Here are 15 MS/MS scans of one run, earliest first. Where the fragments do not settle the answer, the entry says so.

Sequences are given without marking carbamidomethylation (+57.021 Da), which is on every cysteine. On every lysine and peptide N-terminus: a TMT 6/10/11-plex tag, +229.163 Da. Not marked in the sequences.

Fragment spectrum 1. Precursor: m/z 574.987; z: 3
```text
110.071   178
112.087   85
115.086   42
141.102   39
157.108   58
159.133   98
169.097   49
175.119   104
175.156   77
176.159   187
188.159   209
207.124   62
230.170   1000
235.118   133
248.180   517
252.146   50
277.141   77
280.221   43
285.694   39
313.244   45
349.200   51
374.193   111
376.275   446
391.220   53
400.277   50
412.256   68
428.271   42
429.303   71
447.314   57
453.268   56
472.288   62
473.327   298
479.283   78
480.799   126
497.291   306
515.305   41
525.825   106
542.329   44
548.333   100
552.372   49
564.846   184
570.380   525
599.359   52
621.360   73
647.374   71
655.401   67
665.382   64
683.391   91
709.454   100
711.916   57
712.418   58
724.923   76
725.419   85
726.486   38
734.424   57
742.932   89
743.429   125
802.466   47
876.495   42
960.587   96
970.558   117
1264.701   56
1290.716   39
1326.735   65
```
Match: PTS[Phospho]PAPHRPPK (99%)
Formula: C69[13C]8H126N19[15N]2O21P
Residues whose order the peaks leave open: P1-T2, P4-A5, P6-H7
Labelled peaks:
110.071: Imm-H
112.087: Imm-R-NH3
230.170: whole tag
285.694: y3++
376.275: y1
391.220: internal PHR
400.277: a2
428.271: b2
472.288: y6-NH3++
473.327: y2
480.799: y6++
497.291: b3-H3PO4
542.329: prec-H3PO4+++
552.372: y3-H2O
564.846: y8++
570.380: y3
599.359: y9-H3PO4++
665.382: b5-H3PO4
709.454: y4-NH3
726.486: y4
960.587: y6

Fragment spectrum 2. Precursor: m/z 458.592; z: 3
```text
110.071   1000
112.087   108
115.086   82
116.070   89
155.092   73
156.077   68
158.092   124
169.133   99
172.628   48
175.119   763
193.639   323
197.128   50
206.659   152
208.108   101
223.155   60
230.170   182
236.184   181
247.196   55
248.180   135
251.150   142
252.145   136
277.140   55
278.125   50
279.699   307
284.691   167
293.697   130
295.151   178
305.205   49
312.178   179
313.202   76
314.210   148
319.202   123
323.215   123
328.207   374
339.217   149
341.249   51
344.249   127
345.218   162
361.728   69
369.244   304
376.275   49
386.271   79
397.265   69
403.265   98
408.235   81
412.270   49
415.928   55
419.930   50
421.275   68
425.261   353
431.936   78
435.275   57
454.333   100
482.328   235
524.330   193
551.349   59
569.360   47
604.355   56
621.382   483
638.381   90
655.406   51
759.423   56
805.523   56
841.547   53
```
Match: RLSS[Phospho]PVLHR (95%)
Formula: C54[13C]4H102N18[15N]O17P
Residues whose order the peaks leave open: L2-S3
Labelled peaks:
110.071: Imm-H
112.087: Imm-R-NH3
158.092: y1-NH3
169.133: internal PV-CO
175.119: y1
193.639: b1++
197.128: internal PV
223.155: internal LH-CO
230.170: whole tag
251.150: internal LH
284.691: b3-H2O++
293.697: b3++
295.151: y2-NH3
312.178: y2
328.207: b4-H3PO4++
386.271: b1
408.235: y3-NH3
425.261: y3
482.328: b2-NH3
524.330: y4
569.360: b3-NH3
604.355: y5-NH3
621.382: y5
655.406: b4-H3PO4

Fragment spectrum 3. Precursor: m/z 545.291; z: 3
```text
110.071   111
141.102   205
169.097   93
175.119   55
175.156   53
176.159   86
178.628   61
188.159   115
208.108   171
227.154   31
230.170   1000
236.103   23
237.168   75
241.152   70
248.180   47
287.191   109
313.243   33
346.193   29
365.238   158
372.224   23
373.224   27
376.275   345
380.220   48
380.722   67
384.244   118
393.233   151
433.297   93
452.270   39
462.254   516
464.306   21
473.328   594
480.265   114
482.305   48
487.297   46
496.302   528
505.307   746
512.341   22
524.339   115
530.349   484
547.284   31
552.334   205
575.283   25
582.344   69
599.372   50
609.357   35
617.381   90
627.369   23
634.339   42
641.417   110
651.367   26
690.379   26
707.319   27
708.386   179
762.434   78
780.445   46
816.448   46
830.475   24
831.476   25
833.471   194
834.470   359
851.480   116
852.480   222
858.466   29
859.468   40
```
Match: unknown

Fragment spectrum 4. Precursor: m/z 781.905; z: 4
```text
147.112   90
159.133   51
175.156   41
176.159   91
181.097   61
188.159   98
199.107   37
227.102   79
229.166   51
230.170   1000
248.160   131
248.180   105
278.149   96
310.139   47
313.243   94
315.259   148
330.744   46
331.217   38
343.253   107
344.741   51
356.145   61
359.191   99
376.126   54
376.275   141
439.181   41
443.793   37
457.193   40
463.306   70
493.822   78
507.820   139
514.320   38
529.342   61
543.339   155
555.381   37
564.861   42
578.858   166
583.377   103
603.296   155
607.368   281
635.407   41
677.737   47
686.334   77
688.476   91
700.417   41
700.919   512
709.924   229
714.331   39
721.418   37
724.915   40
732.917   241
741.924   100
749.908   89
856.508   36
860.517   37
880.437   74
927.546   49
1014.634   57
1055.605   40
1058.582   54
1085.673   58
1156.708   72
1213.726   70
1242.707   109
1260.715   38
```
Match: no reliable match

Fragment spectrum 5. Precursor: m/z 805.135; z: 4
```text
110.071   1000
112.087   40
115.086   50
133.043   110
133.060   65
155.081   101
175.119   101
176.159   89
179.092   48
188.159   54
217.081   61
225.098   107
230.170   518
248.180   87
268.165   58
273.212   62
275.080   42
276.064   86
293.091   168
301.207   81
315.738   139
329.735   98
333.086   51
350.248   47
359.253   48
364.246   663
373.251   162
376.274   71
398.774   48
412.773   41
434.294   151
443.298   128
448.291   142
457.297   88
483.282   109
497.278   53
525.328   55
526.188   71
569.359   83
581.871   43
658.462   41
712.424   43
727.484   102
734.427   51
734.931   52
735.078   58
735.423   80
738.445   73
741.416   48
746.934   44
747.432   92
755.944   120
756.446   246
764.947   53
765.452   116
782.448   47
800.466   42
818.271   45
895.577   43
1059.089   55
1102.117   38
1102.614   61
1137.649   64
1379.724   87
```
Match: AKS[Phospho]PAPGLASGDRPPSVSSVHSEGDCN (90%)
Formula: C125[13C]8H216N37[15N]2O49PS
Residues whose order the peaks leave open: S3-A5, P6-V20, H21-D25
Labelled peaks:
110.071: Imm-H
112.087: Imm-R-NH3
133.043: Imm-C(cam)
133.060: y1
155.081: internal PG
217.081: internal SE
225.098: internal HS
230.170: whole tag
268.165: internal PGL
273.212: a1
275.080: y2-H2O
276.064: y2-NH3
293.091: y2
301.207: b1
329.735: b2++
333.086: internal GDC
364.246: b3-H3PO4++
412.773: b4-H3PO4++
448.291: b5-H3PO4++
497.278: b5++
525.328: b7-H3PO4++
581.871: b8-H3PO4++
658.462: b2
727.484: b3-H3PO4
746.934: b12-H3PO4++
818.271: y7
895.577: b5-H3PO4
1102.117: b19-H3PO4++
1102.614: b19-H3PO4++ isotope

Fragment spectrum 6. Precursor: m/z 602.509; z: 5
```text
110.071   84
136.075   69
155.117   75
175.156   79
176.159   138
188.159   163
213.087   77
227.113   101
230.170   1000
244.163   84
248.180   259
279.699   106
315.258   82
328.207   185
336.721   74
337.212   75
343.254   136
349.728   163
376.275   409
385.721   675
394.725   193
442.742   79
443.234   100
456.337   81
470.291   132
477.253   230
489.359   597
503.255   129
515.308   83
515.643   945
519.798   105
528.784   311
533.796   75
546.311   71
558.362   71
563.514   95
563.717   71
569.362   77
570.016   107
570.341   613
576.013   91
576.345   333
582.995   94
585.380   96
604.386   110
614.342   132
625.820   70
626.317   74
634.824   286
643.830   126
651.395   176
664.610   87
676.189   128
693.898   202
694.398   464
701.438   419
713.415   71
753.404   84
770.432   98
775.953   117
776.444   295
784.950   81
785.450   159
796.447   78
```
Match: RTVS[Phospho]DNSLS[Phospho]NSRGEGKPDLK with an M+1 precursor (35%); or RTVS[Phospho]DNS[Phospho]LSNSRGEGKPDLK with an M+1 precursor (30%); or RTVS[Phospho]DNSLSNS[Phospho]RGEGKPDLK with an M+1 precursor (25%)
The peaks do not settle the modification site.
Labelled peaks under the best match:
230.170: whole tag
244.163: b2++
328.207: b4-H3PO4++
376.275: y1
385.721: b5-H3PO4++
442.742: b6-H3PO4++
470.291: b2-NH3
489.359: y2
515.643: y10+++
558.362: y6++
569.362: b3-NH3
570.341: internal KPD
604.386: y3
651.395: y8++
701.438: y4
770.432: b5-H3PO4

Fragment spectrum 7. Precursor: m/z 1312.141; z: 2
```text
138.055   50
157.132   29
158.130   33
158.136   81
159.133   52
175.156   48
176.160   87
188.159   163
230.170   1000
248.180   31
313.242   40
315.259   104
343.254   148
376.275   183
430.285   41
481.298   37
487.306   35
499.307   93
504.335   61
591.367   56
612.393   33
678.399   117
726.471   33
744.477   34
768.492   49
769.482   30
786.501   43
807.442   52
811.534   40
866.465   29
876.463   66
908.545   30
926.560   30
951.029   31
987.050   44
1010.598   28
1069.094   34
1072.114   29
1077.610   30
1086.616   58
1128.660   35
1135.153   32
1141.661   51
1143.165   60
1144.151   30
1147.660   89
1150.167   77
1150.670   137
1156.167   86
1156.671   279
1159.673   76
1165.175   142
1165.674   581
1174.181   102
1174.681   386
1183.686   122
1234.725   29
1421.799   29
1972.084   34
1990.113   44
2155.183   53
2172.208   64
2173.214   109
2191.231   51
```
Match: LSS[Phospho]LRAS[Phospho]TSKS[Phospho]ESSQK (30%); or LSS[Phospho]LRASTS[Phospho]KS[Phospho]ESSQK (15%); or LSS[Phospho]LRAST[Phospho]SKS[Phospho]ESSQK (10%); or LSSLRAS[Phospho]TS[Phospho]KS[Phospho]ESSQK (10%); or anything else (35%)
The peaks do not settle the modification site.
Labelled peaks under the best match:
230.170: whole tag
315.259: a1
343.254: b1
376.275: y1
430.285: b2
487.306: y2-NH3
499.307: b3-H3PO4
504.335: y2
591.367: y3
612.393: b4-H3PO4
678.399: y4
768.492: b5-H3PO4
807.442: y5
866.465: b5
876.463: y6-H3PO4
1421.799: y9-H3PO4

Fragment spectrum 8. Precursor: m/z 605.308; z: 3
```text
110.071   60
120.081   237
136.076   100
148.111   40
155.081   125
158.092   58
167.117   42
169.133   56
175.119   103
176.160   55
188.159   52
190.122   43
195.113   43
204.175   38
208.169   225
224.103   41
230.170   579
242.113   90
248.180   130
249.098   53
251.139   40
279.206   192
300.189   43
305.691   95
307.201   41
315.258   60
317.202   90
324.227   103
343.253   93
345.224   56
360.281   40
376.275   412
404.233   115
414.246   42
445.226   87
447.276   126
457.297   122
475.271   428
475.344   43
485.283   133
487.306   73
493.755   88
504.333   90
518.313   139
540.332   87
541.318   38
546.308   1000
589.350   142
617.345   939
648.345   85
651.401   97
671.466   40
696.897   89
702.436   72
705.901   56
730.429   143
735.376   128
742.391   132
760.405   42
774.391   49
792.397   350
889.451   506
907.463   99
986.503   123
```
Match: SSAAALPPGSYAS[Phospho]LGR (98%)
Formula: C73[13C]4H126N20[15N]O27P
Residues whose order the peaks leave open: P7-S13, L14-G15
Labelled peaks:
136.076: Imm-Y
155.081: internal PG
158.092: y1-NH3
167.117: internal PP-CO
175.119: y1
195.113: internal PP
224.103: internal PGS-H2O
230.170: whole tag
242.113: internal PGS
317.202: b1
345.224: y3
404.233: b2
414.246: y4-H3PO4
445.226: y9-H3PO4++
447.276: a3
475.271: b3
485.283: y5-H3PO4
493.755: y10-H3PO4++
518.313: a4
546.308: b4
589.350: a5
617.345: b5
648.345: y6-H3PO4
702.436: a6
730.429: b6
735.376: y7-H3PO4
792.397: y8-H3PO4
889.451: y9-H3PO4
986.503: y10-H3PO4

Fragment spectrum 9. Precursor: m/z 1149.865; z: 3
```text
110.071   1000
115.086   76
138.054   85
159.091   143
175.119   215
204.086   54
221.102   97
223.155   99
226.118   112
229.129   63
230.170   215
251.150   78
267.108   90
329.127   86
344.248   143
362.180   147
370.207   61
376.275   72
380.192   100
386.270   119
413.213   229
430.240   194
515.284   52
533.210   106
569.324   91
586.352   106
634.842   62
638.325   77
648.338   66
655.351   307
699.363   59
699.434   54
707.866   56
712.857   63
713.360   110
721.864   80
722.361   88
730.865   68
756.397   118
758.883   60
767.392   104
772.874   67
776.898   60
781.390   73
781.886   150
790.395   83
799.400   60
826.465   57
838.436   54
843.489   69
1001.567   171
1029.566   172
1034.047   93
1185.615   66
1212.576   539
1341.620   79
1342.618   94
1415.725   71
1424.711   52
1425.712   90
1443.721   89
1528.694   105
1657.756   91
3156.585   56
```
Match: RAELGSWSS[Phospho]QEHLEWEPACQTPQPSAR with an M+1 precursor (55%); or RAELGSWS[Phospho]SQEHLEWEPACQTPQPSAR with an M+1 precursor (40%)
The peaks do not settle the modification site.
Labelled peaks under the best match:
110.071: Imm-H
159.091: Imm-W
175.119: y1
223.155: internal HL-CO
226.118: internal PQ
229.129: y2-NH3
230.170: whole tag
251.150: internal HL
267.108: internal EH
329.127: internal PAC
362.180: internal EHL-H2O
380.192: internal EHL
386.270: b1
413.213: y4-NH3
430.240: y4
515.284: b7++
569.324: b3-NH3
586.352: b3
638.325: y6-NH3
655.351: y6
699.434: b4
721.864: b11-H3PO4++
722.361: b11-H3PO4++ isotope
756.397: y7
790.395: b12-H3PO4++
826.465: b6-NH3
843.489: b6
1001.567: a7
1029.566: b7
1185.615: b9-H3PO4
1212.576: y11
1341.620: y12
1342.618: y12 isotope

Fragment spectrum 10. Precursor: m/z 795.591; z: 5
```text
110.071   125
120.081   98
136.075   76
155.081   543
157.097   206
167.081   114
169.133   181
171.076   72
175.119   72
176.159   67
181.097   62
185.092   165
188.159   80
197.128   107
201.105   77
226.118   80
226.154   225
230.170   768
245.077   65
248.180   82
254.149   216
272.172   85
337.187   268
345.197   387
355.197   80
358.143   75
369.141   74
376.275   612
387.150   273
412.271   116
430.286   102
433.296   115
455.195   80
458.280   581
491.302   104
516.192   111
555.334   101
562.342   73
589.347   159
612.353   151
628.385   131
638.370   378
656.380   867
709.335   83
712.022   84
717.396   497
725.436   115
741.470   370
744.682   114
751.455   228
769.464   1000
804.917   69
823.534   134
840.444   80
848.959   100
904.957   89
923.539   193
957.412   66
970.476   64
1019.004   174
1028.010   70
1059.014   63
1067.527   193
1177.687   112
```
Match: DLPTIPGVTSPSSDEPPM[Oxidation]EASQSHLRNS[Phospho]PEDK with an M+1 precursor (60%); or DLPTIPGVTSPSSDEPPM[Oxidation]EASQS[Phospho]HLRNSPEDK with an M+1 precursor (10%); or DLPTIPGVTSPSSDEPPM[Oxidation]EAS[Phospho]QSHLRNSPEDK with an M+1 precursor (10%); or DLPTIPGVTSP[Oxidation]SSDEPPMEAS[Phospho]QSHLRNSPEDK with an M+1 precursor (5%); or anything else (15%)
The peaks do not settle the modification site.
Labelled peaks under the best match:
110.071: Imm-H
155.081: internal PG
157.097: internal GV
167.081: internal SP-H2O
185.092: internal SP
230.170: whole tag
245.077: internal DE
254.149: internal PGV
345.197: b1
355.197: internal PGVT
376.275: y1
387.150: internal PSSD
430.286: a2
458.280: b2
491.302: y2
516.192: internal PSSDE
555.334: b3
628.385: a4
638.370: b4-H2O
656.380: b4
717.396: y4
741.470: a5
751.455: b5-H2O
769.464: b5
804.917: y12-H3PO4++
904.957: y14-H3PO4++
923.539: b7

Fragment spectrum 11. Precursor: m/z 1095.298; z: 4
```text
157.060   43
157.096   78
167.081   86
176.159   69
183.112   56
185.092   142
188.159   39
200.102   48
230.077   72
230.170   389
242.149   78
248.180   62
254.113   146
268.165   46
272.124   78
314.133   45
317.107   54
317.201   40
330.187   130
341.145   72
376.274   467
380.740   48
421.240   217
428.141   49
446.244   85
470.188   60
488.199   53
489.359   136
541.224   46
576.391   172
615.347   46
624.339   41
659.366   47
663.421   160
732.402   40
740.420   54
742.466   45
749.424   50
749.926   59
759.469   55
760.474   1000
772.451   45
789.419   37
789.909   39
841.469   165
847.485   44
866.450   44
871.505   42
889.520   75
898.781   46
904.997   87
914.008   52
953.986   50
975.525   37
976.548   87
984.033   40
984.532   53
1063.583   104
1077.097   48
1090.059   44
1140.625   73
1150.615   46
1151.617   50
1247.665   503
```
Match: SEGRIS[Phospho]PKSDITDTGLAQS[Phospho]NNLQVPSSSEPSSLK with an M+1 precursor (35%); or SEGRIS[Phospho]PKSDIT[Phospho]DTGLAQSNNLQVPSSSEPSSLK with an M+1 precursor (30%); or SEGRIS[Phospho]PKSDITDT[Phospho]GLAQSNNLQVPSSSEPSSLK with an M+1 precursor (25%); or SEGRIS[Phospho]PKS[Phospho]DITDTGLAQSNNLQVPSSSEPSSLK with an M+1 precursor (5%)
The peaks do not settle the modification site.
Labelled peaks under the best match:
157.096: internal PS-CO
167.081: internal PS-H2O
185.092: internal PS
200.102: internal AQ
230.170: whole tag
242.149: internal LQ
254.113: internal PSS-H2O
272.124: internal PSS
314.133: internal SEP
317.201: b1
330.187: b4++
376.274: y1
380.740: y5++
421.240: b6-H3PO4++
446.244: b2
488.199: internal PSSSE
489.359: y2
576.391: y3
624.339: y10++
659.366: b4
663.421: y4
742.466: y5-H2O
749.424: b10-H3PO4++
749.926: b10-H3PO4++ isotope
760.474: y5
772.451: b5
841.469: b6-H3PO4
871.505: y6-H2O
889.520: y6
914.008: b13-H3PO4++
953.986: b13-H2O++
976.548: y7
1063.583: y8
1090.059: b16-NH3++
1150.615: y9
1151.617: y9 isotope
1247.665: y10

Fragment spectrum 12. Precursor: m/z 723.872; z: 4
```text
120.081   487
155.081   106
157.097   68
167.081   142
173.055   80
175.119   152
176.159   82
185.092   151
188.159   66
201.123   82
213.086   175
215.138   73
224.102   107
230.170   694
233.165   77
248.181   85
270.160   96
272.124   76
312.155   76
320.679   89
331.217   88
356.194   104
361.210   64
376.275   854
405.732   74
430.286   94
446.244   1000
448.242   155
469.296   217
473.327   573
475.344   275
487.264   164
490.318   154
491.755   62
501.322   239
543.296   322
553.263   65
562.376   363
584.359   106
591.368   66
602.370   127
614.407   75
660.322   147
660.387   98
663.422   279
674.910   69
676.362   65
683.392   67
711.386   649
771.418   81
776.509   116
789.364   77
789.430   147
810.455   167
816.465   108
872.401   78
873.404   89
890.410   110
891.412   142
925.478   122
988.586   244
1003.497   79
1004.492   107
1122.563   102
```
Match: TDPPAVN[Deamidated]GASLGPS[Phospho]ISEPDLTSVK with an M+1 precursor (90%)
Formula: C117[13C]8H206N27[15N]2O46P
Residues whose order the peaks leave open: P4-A5, G8-E17, P18-D19
Labelled peaks:
155.081: internal GP
173.055: internal N[Deamidated]G
185.092: internal DP-CO
201.123: internal SL
213.086: internal DP
215.138: internal LT
230.170: whole tag
272.124: internal VN[Deamidated]G
331.217: b1
376.275: y1
446.244: b2
475.344: y2
543.296: b3
562.376: y3
663.422: y4
683.392: a5
711.386: b5
776.509: y5
810.455: b6
925.478: b7
988.586: y7
1122.563: b10-H2O

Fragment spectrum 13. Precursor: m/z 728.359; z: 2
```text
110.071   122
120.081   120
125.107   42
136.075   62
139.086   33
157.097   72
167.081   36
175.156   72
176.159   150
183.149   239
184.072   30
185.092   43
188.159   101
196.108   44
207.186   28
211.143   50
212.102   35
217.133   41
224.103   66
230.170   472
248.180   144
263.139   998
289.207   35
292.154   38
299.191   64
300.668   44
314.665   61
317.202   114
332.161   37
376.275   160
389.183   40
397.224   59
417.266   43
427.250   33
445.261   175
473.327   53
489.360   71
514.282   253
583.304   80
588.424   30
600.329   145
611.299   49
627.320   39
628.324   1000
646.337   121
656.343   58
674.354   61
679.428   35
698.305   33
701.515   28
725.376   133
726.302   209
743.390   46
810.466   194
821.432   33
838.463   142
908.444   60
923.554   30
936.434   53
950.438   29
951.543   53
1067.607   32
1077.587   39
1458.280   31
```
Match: SQS[Phospho]NPILGSPF (99%)
Formula: C59[13C]4H100N14[15N]O22P
Residues whose order the peaks leave open: S3-N4, P5-I6, L7-S9, P10-F11
Labelled peaks:
120.081: Imm-F
157.097: internal SP-CO
167.081: internal SP-H2O
183.149: internal PI-CO
185.092: internal SP
211.143: internal PI
212.102: internal NP
230.170: whole tag
263.139: y2
289.207: a1
317.202: b1
332.161: y3-H2O
389.183: y4-H2O
417.266: a2
427.250: b2-H2O
445.261: b2
514.282: b3-H3PO4
628.324: b4-H3PO4
698.305: a4
725.376: b5-H3PO4
726.302: b4
838.463: b6-H3PO4
908.444: a6
936.434: b6
951.543: b7-H3PO4

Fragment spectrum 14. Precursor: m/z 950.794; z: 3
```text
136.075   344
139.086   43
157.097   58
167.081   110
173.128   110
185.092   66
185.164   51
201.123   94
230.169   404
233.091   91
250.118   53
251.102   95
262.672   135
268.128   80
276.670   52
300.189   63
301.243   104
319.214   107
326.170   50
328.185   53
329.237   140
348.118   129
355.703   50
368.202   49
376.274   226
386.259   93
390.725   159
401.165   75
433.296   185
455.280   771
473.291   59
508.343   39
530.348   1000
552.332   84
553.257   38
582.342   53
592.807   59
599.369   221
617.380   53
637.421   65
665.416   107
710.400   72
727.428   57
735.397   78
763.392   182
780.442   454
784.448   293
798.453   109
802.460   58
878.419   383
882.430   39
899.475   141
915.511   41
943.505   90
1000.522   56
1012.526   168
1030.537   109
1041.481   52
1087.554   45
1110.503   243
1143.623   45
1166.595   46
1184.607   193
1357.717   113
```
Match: VGS[Phospho]PLDYSLVDLPS[Phospho]TN[Deamidated]GQSPGK (90%)
Formula: C113[13C]8H196N26[15N]2O46P2
Residues whose order the peaks leave open: P4-L5, S8-N16, G17-Q18
Labelled peaks:
136.075: Imm-Y
157.097: internal SP-CO
167.081: internal SP-H2O
173.128: internal SL-CO
185.092: internal SP
201.123: internal SL
230.169: whole tag
233.091: internal YS-H2O
251.102: internal YS
300.189: y4-H2O++
301.243: a1
326.170: internal PLD
328.185: internal LVD
329.237: b1
376.274: y1
386.259: b2
433.296: y2
455.280: b3-H3PO4
530.348: y3
552.332: b4-H3PO4
553.257: b3
592.807: y10-H3PO4++
599.369: y4-H2O
617.380: y4
665.416: b5-H3PO4
727.428: y5-H2O
735.397: a5
763.392: b5
780.442: b6-H3PO4
784.448: y6-H2O
802.460: y6
878.419: b6
899.475: y7-H2O
943.505: b7-H3PO4
1000.522: y8-H2O
1030.537: b8-H3PO4
1041.481: b7
1087.554: y9-H3PO4
1110.503: b8-H2O
1143.623: b9-H3PO4
1184.607: y10-H3PO4
1357.717: b11-H3PO4

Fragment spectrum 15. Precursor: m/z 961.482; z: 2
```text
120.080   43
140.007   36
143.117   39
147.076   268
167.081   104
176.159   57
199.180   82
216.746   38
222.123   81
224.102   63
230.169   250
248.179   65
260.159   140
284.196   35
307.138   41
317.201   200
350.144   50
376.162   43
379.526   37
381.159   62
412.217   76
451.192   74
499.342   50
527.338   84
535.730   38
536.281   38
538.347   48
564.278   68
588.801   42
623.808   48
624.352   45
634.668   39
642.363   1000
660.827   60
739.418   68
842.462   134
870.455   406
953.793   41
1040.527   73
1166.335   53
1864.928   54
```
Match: SPLDPMTS[Phospho]PGSGLILQ (90%); or SPLDPMT[Phospho]SPGSGLILQ (5%); or SPLDPMTSPGS[Phospho]GLILQ (5%)
The peaks do not settle the modification site.
Formula: C78[13C]4H138N18[15N]O29PS
Residues whose order the peaks leave open: P2-L3, T7-I14
Labelled peaks under the best match:
147.076: y1
230.169: whole tag
260.159: y2
284.196: internal GLI
317.201: b1
412.217: internal PGSGL
499.342: a3
527.338: b3
624.352: b4-H2O
642.363: b4
739.418: b5
842.462: a6
870.455: b6
1040.527: b8-H3PO4

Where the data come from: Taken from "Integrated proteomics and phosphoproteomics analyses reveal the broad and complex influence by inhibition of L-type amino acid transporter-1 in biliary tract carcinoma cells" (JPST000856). The analysed material came from Homo sapiens. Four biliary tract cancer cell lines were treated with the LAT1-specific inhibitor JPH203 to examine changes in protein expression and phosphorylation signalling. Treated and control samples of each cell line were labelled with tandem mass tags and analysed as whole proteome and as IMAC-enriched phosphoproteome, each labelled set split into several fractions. Proteins were subjected to digestion with trypsin. The instrument in this experiment was Q Exactive.